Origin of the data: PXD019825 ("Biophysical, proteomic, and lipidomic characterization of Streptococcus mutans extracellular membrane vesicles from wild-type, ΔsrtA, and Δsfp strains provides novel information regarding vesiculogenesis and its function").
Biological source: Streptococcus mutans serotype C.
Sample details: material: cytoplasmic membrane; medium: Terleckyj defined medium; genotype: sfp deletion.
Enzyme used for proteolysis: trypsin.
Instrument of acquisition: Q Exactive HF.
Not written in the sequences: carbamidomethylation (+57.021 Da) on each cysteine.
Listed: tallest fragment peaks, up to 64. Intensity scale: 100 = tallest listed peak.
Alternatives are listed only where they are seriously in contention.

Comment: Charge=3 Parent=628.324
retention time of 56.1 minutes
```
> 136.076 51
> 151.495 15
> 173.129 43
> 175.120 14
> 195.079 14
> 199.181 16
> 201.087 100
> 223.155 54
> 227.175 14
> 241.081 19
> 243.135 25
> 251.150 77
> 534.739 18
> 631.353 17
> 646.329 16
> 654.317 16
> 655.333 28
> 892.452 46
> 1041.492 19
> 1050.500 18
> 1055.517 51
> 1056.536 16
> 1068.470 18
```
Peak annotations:
251.150: b2 +HL
1068.470: b9
534.739: b9 2+
655.333: b11 2+ +KL
201.087: y2-H2O
646.329: b11-H2O 2+
223.155: a2
199.181: int LI-CO
227.175: int LI
243.135: int IE
Sequences that fit:
  HLKAEMQDDKLIIEEA: tentative
Precursor neutral mass: 1881.950 Da